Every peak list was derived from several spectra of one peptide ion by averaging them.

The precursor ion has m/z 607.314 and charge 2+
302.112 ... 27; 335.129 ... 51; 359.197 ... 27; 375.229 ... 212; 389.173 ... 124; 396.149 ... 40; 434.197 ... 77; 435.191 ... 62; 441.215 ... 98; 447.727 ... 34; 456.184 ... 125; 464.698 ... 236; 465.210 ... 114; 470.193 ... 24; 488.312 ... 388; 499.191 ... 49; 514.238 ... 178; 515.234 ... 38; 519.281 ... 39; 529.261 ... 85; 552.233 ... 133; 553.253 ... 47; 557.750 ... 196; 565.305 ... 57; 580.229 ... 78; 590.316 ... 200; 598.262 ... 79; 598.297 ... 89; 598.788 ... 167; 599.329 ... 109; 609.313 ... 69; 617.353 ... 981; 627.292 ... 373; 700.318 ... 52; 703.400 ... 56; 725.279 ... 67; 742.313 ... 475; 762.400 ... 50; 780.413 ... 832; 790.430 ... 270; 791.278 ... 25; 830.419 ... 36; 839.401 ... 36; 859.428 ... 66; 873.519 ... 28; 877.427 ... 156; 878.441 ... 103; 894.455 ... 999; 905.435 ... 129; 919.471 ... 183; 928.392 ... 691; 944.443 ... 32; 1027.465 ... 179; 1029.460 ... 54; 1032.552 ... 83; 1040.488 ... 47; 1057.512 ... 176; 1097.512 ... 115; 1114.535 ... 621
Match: VGYNYELSLR
Estimated confidence: 99%
Competing matches: none found
PTMs: none; Formula: C55H84N14O17; Calculated mass: 1212.6139 Da; Share of listed intensity explained: 52%
Fragment ions: 375.229 [y3], 488.312 [y4], 617.353 [y5], 780.413 [y6], 894.455 [y7], 447.727 [y7²⁺], 1057.512 [y8], 529.261 [y8²⁺], 1114.535 [y9], 434.197 [b4], 762.400 [y6-H2O], 877.427 [y7-NH3], 1040.488 [y8-NH3], 1097.512 [y9-NH3], 580.229 [b5-NH3], 598.297 [parent-H2O²⁺], 598.788 [parent-NH3²⁺], 335.129 [GYN internal], 878.441 [y7-NH3+i]

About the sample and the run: Biological source: Zea mays. MS/MS fragmentation: CID.